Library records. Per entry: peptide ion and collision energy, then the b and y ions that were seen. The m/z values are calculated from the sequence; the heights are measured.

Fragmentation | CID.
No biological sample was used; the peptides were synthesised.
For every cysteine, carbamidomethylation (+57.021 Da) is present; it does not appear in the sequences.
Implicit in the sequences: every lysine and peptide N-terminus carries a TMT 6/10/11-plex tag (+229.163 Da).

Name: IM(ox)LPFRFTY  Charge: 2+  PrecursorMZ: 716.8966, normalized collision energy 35
m/z: 283.129 abundance: 4 ann: y2
m/z: 343.254 abundance: 42 ann: b1
m/z: 415.713 abundance: 3 ann: y6^2
m/z: 430.197 abundance: 3 ann: y3
m/z: 490.290 abundance: 25 ann: b2
m/z: 502.302 abundance: 48 ann: b6^2
m/z: 575.836 abundance: 18 ann: b7^2
m/z: 586.298 abundance: 11 ann: y4
m/z: 603.374 abundance: 100 ann: b3
m/z: 626.360 abundance: 47 ann: b8^2
m/z: 700.427 abundance: 4 ann: b4
m/z: 733.367 abundance: 1 ann: y5
m/z: 830.420 abundance: 59 ann: y6
m/z: 847.495 abundance: 16 ann: b5
m/z: 943.504 abundance: 26 ann: y7
m/z: 1003.596 abundance: 2 ann: b6
m/z: 1090.539 abundance: 44 ann: y8
m/z: 1150.664 abundance: 2 ann: b7
m/z: 1251.712 abundance: 1 ann: b8

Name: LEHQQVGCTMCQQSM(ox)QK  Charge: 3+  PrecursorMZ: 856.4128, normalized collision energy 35
m/z: 343.254 abundance: 4 ann: b1
m/z: 369.211 abundance: 9 ann: b4^2
m/z: 376.276 abundance: 42 ann: y1
m/z: 433.734 abundance: 28 ann: y5^2
m/z: 472.297 abundance: 16 ann: b2
m/z: 482.774 abundance: 37 ann: b6^2
m/z: 497.763 abundance: 5 ann: y6^2
m/z: 504.334 abundance: 40 ann: y2
m/z: 511.285 abundance: 25 ann: b7^2
m/z: 577.778 abundance: 23 ann: y7^2
m/z: 591.300 abundance: 23 ann: b8^2
m/z: 609.356 abundance: 39 ann: b3
m/z: 641.824 abundance: 23 ann: b9^2
m/z: 643.299 abundance: 9 ann: y8^2
m/z: 651.370 abundance: 32 ann: y3
m/z: 693.823 abundance: 19 ann: y9^2
m/z: 707.344 abundance: 28 ann: b10^2
m/z: 737.414 abundance: 35 ann: b4
m/z: 738.402 abundance: 100 ann: y4
m/z: 773.838 abundance: 19 ann: y10^2
m/z: 787.360 abundance: 33 ann: b11^2
m/z: 802.349 abundance: 54 ann: y11^2
m/z: 865.473 abundance: 28 ann: b5
m/z: 866.460 abundance: 44 ann: y5
m/z: 915.418 abundance: 63 ann: b13^2
m/z: 915.912 abundance: 74 ann: y13^2
m/z: 958.934 abundance: 18 ann: b14^2
m/z: 964.541 abundance: 54 ann: b6
m/z: 979.941 abundance: 7 ann: y14^2
m/z: 994.519 abundance: 32 ann: y6
m/z: 1021.563 abundance: 18 ann: b7
m/z: 1032.452 abundance: 33 ann: b15^2
m/z: 1048.471 abundance: 7 ann: y15^2
m/z: 1096.481 abundance: 67 ann: b16^2
m/z: 1112.992 abundance: 2 ann: y16^2
m/z: 1154.550 abundance: 46 ann: y7
m/z: 1181.594 abundance: 12 ann: b8
m/z: 1282.641 abundance: 7 ann: b9
m/z: 1285.590 abundance: 14 ann: y8
m/z: 1386.638 abundance: 9 ann: y9
m/z: 1413.682 abundance: 18 ann: b10
m/z: 1546.668 abundance: 4 ann: y10
m/z: 1573.712 abundance: 5 ann: b11
m/z: 1603.690 abundance: 12 ann: y11
m/z: 1701.771 abundance: 4 ann: b12
m/z: 1702.758 abundance: 7 ann: y12

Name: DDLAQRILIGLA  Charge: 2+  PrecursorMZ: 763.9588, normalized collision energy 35
m/z: 345.197 abundance: 47 ann: b1
m/z: 373.245 abundance: 1 ann: y4
m/z: 442.290 abundance: 2 ann: y8^2
m/z: 460.224 abundance: 32 ann: b2
m/z: 464.756 abundance: 16 ann: b6^2
m/z: 477.808 abundance: 1 ann: y9^2
m/z: 486.329 abundance: 2 ann: y5
m/z: 521.298 abundance: 8 ann: b7^2
m/z: 534.350 abundance: 2 ann: y10^2
m/z: 573.308 abundance: 7 ann: b3
m/z: 577.840 abundance: 38 ann: b8^2
m/z: 591.864 abundance: 3 ann: y11^2
m/z: 599.413 abundance: 4 ann: y6
m/z: 634.382 abundance: 26 ann: b9^2
m/z: 644.345 abundance: 13 ann: b4
m/z: 662.893 abundance: 55 ann: b10^2
m/z: 719.435 abundance: 100 ann: b11^2
m/z: 772.404 abundance: 4 ann: b5
m/z: 883.572 abundance: 5 ann: y8
m/z: 928.505 abundance: 3 ann: b6
m/z: 954.609 abundance: 9 ann: y9
m/z: 1041.589 abundance: 2 ann: b7
m/z: 1067.693 abundance: 40 ann: y10
m/z: 1154.673 abundance: 4 ann: b8
m/z: 1182.720 abundance: 77 ann: y11
m/z: 1267.757 abundance: 2 ann: b9
m/z: 1324.779 abundance: 3 ann: b10

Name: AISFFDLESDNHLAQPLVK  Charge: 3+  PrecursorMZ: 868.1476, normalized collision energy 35
m/z: 301.207 abundance: 1 ann: b1
m/z: 343.244 abundance: 1 ann: y4^2
m/z: 376.276 abundance: 18 ann: y1
m/z: 414.291 abundance: 3 ann: b2
m/z: 475.344 abundance: 7 ann: y2
m/z: 501.323 abundance: 2 ann: b3
m/z: 567.863 abundance: 4 ann: y8^2
m/z: 588.428 abundance: 4 ann: y3
m/z: 624.885 abundance: 7 ann: y9^2
m/z: 648.392 abundance: 2 ann: b4
m/z: 682.398 abundance: 1 ann: y10^2
m/z: 685.481 abundance: 100 ann: y4
m/z: 725.914 abundance: 9 ann: y11^2
m/z: 790.436 abundance: 4 ann: y12^2
m/z: 795.460 abundance: 10 ann: b5
m/z: 803.391 abundance: 80 ann: b12^2
m/z: 813.540 abundance: 18 ann: y5
m/z: 846.978 abundance: 26 ann: y13^2
m/z: 859.933 abundance: 10 ann: b13^2
m/z: 884.577 abundance: 40 ann: y6
m/z: 895.452 abundance: 36 ann: b14^2
m/z: 904.491 abundance: 11 ann: y14^2
m/z: 910.487 abundance: 19 ann: b6
m/z: 959.481 abundance: 92 ann: b15^2
m/z: 997.661 abundance: 16 ann: y7
m/z: 1008.007 abundance: 4 ann: b16^2
m/z: 1023.571 abundance: 4 ann: b7
m/z: 1064.549 abundance: 6 ann: b17^2
m/z: 1095.076 abundance: 3 ann: y17^2
m/z: 1114.083 abundance: 16 ann: b18^2
m/z: 1134.720 abundance: 2 ann: y8
m/z: 1151.618 abundance: 2 ann: y18^2
m/z: 1152.614 abundance: 14 ann: b8
m/z: 1239.646 abundance: 3 ann: b9
m/z: 1354.673 abundance: 9 ann: b10
m/z: 1468.716 abundance: 10 ann: b11
m/z: 1579.864 abundance: 1 ann: y12

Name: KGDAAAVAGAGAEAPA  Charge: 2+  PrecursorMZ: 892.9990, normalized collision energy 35
m/z: 571.850 abundance: 3 ann: b8^2
m/z: 600.361 abundance: 4 ann: b9^2
m/z: 635.880 abundance: 8 ann: b10^2
m/z: 664.390 abundance: 10 ann: b11^2
m/z: 699.909 abundance: 14 ann: b12^2
m/z: 759.477 abundance: 1 ann: b3
m/z: 764.430 abundance: 61 ann: b13^2
m/z: 799.949 abundance: 100 ann: b14^2
m/z: 813.410 abundance: 2 ann: y10
m/z: 830.514 abundance: 6 ann: b4
m/z: 848.475 abundance: 4 ann: b15^2
m/z: 972.588 abundance: 2 ann: b6
m/z: 1071.656 abundance: 5 ann: b7
m/z: 1142.693 abundance: 4 ann: b8
m/z: 1199.715 abundance: 2 ann: b9
m/z: 1270.752 abundance: 2 ann: b10
m/z: 1527.853 abundance: 3 ann: b13
m/z: 1598.890 abundance: 3 ann: b14

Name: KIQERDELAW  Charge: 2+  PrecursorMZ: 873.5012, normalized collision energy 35
m/z: 557.361 abundance: 9 ann: b5^2
m/z: 587.428 abundance: 13 ann: b1
m/z: 614.874 abundance: 80 ann: b6^2
m/z: 679.396 abundance: 49 ann: b7^2
m/z: 700.512 abundance: 6 ann: b2
m/z: 735.938 abundance: 52 ann: b8^2
m/z: 771.456 abundance: 100 ann: b9^2
m/z: 789.389 abundance: 19 ann: y6
m/z: 828.571 abundance: 11 ann: b3
m/z: 918.432 abundance: 3 ann: y7
m/z: 957.613 abundance: 17 ann: b4
m/z: 1046.490 abundance: 5 ann: y8
m/z: 1159.574 abundance: 14 ann: y9
m/z: 1228.741 abundance: 2 ann: b6
m/z: 1357.784 abundance: 1 ann: b7
m/z: 1470.868 abundance: 1 ann: b8

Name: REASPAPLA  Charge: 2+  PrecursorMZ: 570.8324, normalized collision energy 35
m/z: 300.192 abundance: 12 ann: y3
m/z: 337.195 abundance: 1 ann: b4^2
m/z: 385.722 abundance: 2 ann: b5^2
m/z: 386.271 abundance: 2 ann: b1
m/z: 421.240 abundance: 10 ann: b6^2
m/z: 468.282 abundance: 3 ann: y5
m/z: 469.766 abundance: 29 ann: b7^2
m/z: 515.314 abundance: 2 ann: b2
m/z: 526.309 abundance: 100 ann: b8^2
m/z: 555.314 abundance: 5 ann: y6
m/z: 586.351 abundance: 2 ann: b3
m/z: 673.383 abundance: 9 ann: b4
m/z: 841.473 abundance: 33 ann: b6

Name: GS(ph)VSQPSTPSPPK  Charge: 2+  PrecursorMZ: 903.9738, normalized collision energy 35
m/z: 376.276 abundance: 3 ann: y1
m/z: 473.328 abundance: 1 ann: y2
m/z: 570.381 abundance: 7 ann: y3
m/z: 754.466 abundance: 8 ann: y5
m/z: 768.349 abundance: 5 ann: b5
m/z: 855.514 abundance: 100 ann: y6
m/z: 1039.599 abundance: 16 ann: y8
m/z: 1150.534 abundance: 1 ann: b9
m/z: 1254.689 abundance: 2 ann: y10